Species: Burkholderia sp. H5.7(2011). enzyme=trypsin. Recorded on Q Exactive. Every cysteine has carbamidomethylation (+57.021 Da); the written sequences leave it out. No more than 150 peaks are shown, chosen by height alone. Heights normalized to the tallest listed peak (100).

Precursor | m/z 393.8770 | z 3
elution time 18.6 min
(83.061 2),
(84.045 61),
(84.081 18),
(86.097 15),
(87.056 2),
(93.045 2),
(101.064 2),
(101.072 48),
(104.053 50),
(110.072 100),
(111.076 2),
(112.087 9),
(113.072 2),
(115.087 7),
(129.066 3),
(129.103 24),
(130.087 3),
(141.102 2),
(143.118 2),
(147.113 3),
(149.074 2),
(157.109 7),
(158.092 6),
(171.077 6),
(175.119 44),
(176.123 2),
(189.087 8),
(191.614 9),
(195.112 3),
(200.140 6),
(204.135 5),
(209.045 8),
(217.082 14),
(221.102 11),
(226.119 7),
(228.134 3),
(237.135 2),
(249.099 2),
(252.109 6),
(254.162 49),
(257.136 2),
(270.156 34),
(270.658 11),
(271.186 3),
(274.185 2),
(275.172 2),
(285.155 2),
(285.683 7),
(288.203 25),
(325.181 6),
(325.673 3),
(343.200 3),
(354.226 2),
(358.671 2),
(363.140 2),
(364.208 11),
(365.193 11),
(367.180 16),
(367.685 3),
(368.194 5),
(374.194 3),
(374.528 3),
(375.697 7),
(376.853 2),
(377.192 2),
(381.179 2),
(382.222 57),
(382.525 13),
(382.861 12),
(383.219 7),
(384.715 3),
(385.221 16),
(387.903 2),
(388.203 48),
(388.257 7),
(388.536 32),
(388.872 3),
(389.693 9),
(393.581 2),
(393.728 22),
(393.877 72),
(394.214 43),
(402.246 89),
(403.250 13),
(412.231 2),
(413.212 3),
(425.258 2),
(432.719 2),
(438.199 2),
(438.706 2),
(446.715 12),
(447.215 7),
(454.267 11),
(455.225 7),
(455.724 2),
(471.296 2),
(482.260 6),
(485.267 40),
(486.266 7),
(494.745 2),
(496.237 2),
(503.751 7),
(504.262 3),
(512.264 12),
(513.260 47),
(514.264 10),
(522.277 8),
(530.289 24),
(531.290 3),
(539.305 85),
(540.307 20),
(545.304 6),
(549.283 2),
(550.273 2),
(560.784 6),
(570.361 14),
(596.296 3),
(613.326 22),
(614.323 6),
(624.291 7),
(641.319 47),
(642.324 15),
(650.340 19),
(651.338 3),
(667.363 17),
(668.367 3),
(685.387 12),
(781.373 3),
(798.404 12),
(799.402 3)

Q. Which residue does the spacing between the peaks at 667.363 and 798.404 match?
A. The gap amounts to 131.041; the matching residue is methionine (M) at residue mass 131.040.

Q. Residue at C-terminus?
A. Arginine [R].

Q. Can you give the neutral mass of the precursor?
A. A neutral mass of 1178.609 Da follows from (m/z − 1.00728) × 3.

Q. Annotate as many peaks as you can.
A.
84.045,immonium Q-NH3
86.097,immonium L/I
87.056,immonium N
101.072,immonium Q
104.053,immonium M
110.072,immonium H
111.076,immonium H iso1
112.087,immonium R-NH3
157.109,y1-H2O
158.092,y1-NH3
175.119,y1
176.123,y1 iso1
191.614,b3 2+
200.140,internal NL-CO
226.119,internal PQ
228.134,internal NL
237.135,b2-NH3
252.109,internal HN
254.162,b2
257.136,b4 2+
270.156,y4 2+
270.658,y4 2+ iso1
288.203,y2
325.673,y5-NH3 2+
354.226,a3
364.208,b3-H2O
365.193,b3-NH3
381.179,b6-NH3 2+
382.222,b3
385.221,y3-NH3
388.203,prec-NH3 3+
388.536,prec-NH3 3+ iso1
388.872,prec-NH3 3+ iso2
389.693,b6 2+
393.877,prec 3+
394.214,prec 3+ iso1
402.246,y3
403.250,y3 iso1
438.199,b7-NH3 2+
438.706,b7-NH3 2+ iso1
446.715,b7 2+
447.215,b7 2+ iso1
455.225,y7-NH3 2+
455.724,y7-NH3 2+ iso1
485.267,a4
486.266,a4 iso1
494.745,b8-NH3 2+
496.237,b4-NH3
503.751,y8-NH3 2+
512.264,y8 2+
513.260,b4
514.264,b4 iso1
522.277,y4-NH3
539.305,y4
540.307,y4 iso1
613.326,a5
624.291,b5-NH3
641.319,b5
642.324,b5 iso1
650.340,y5-NH3
651.338,y5-NH3 iso1
667.363,y5
668.367,y5 iso1
781.373,y6-NH3
798.404,y6
799.402,y6 iso1

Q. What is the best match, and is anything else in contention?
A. RPQMQHNLR
Confidence: almost certain

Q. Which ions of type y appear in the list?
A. y1, y2, y3, y4, y5, y6 and y8.

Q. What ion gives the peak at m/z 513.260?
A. The peak at m/z 513.260 is assigned to b4, which represents the first 4 residues (RPQM), charge 1+.

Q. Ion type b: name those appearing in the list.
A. b2, b3, b4, b5, b6 and b7.